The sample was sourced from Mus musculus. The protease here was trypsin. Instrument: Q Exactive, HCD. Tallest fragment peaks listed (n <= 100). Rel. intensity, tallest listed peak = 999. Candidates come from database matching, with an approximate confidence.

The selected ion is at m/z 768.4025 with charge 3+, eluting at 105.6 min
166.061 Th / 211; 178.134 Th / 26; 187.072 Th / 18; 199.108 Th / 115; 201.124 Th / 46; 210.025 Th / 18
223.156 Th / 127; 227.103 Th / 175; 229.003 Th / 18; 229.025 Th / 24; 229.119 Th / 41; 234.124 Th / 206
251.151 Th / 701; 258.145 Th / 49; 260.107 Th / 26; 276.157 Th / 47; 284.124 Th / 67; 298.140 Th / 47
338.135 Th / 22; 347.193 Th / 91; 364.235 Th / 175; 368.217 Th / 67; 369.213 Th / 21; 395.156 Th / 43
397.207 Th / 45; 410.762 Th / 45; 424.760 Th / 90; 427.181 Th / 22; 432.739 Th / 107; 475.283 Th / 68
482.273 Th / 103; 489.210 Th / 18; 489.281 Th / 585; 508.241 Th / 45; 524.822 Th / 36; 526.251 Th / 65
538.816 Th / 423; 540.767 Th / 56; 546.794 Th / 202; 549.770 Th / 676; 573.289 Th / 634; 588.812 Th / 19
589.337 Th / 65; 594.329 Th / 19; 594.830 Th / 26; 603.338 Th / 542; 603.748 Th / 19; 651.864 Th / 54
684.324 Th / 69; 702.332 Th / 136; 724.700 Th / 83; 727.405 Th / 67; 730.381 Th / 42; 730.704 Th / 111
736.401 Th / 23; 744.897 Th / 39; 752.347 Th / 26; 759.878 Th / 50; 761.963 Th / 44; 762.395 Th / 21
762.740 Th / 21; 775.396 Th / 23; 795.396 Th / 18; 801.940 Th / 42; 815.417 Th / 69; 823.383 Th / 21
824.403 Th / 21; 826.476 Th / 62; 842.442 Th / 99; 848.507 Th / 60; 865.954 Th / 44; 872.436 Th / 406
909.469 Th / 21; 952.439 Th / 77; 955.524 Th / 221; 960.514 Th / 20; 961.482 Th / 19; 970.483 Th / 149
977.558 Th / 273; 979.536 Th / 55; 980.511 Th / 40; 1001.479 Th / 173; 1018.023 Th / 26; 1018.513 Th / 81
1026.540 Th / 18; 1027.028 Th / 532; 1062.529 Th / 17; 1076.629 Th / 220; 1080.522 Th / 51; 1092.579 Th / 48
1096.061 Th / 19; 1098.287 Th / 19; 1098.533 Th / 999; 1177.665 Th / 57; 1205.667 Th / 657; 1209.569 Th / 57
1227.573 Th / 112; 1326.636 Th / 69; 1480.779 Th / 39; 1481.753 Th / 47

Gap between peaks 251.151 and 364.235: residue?
That is a gap of 113.084, so it matches leucine or isoleucine (L/I) (residue mass 113.084).

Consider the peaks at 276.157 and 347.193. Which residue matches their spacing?
Difference 71.036, in line with alanine (A) (residue mass 71.037).

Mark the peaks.
276.157 -> y2 +EK | 347.193 -> y3 +A | 573.289 -> y5 +PE | 702.332 -> y6 +E | 815.417 -> y7 +L | 872.436 -> y8 +G | 1001.479 -> y9 +E | 1098.533 -> y10 +P | 549.770 -> y10 2+ | 1227.573 -> y11 +E | 1326.636 -> y12 +V | 970.483 -> y17 2+ | 1027.028 -> y18 2+ +I | 730.704 -> y19 3+ +H | 251.151 -> b2 +IH | 364.235 -> b3 +I | 368.217 -> b6 2+ +SRQ | 848.507 -> b7 +L | 424.760 -> b7 2+ | 977.558 -> b8 +E | 489.281 -> b8 2+ | 1076.629 -> b9 +V | 538.816 -> b9 2+ | 1205.667 -> b10 +E | 603.338 -> b10 2+ | 651.864 -> b11 2+ +P | 744.897 -> b13 2+ +EG | 865.954 -> b15 2+ +LE | 258.145 -> y2-H2O | 684.324 -> y6-H2O | 1080.522 -> y10-H2O | 540.767 -> y10-H2O 2+ | 1209.569 -> y11-H2O | 961.482 -> y17-H2O 2+ | 1018.023 -> y18-H2O 2+ | 1018.513 -> y18-NH3 2+ | 594.329 -> b10-H2O 2+ | 594.830 -> b10-NH3 2+ | 223.156 -> a2 | 1177.665 -> a10 | 762.395 -> precursor-H2O 3+ | 187.072 -> int. EG | 199.108 -> int. EP-CO | 201.124 -> int. IS | 227.103 -> int. EP | 229.119 -> int. EV | 284.124 -> int. PEG | 298.140 -> int. PEA | 397.207 -> int. PEGL | 427.181 -> int. EPEA | 526.251 -> int. PEGLE

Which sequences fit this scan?
IHISRQLEVEPEGLEPEAEK
Assignment confidence: 99%